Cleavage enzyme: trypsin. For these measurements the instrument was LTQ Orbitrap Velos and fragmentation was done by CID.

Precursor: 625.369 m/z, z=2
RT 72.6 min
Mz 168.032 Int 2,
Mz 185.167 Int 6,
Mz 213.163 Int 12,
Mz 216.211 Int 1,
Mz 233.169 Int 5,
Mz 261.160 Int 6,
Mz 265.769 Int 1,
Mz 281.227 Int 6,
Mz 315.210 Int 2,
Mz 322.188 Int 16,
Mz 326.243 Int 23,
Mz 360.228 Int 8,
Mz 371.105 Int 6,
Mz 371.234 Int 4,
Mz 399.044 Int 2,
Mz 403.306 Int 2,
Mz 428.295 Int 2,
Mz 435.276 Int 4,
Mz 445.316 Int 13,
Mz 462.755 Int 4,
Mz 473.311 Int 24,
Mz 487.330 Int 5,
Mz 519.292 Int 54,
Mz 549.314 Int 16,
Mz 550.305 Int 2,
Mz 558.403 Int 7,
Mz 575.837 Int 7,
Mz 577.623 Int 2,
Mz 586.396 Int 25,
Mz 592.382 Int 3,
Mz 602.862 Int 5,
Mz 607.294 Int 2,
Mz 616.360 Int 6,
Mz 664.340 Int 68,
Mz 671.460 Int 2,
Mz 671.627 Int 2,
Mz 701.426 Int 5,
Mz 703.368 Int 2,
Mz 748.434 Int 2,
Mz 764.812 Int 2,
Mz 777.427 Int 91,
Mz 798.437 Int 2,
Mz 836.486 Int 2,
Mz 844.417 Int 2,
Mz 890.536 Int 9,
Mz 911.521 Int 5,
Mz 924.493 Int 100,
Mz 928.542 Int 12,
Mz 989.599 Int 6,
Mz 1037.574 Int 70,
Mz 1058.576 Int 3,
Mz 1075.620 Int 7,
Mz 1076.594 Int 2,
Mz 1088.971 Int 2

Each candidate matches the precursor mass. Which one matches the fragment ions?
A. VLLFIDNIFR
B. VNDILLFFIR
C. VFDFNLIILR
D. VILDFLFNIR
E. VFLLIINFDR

Candidate A.

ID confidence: very strong
Peak identities:
322.188 → y2
435.276 → y3
549.314 → y4
664.340 → y5
777.427 → y6
924.493 → y7
462.755 → y7++
1037.574 → y8
519.292 → y8++
575.837 → y9++
213.163 → b2
326.243 → b3
473.311 → b4
586.396 → b5
701.426 → b6
928.542 → b8
1075.620 → b9
798.437 → b7-NH3
911.521 → b8-NH3
185.167 → a2
445.316 → a4
558.403 → a5
616.360 → p-H2O++
261.160 → int(LF)
487.330 → int(LLFI)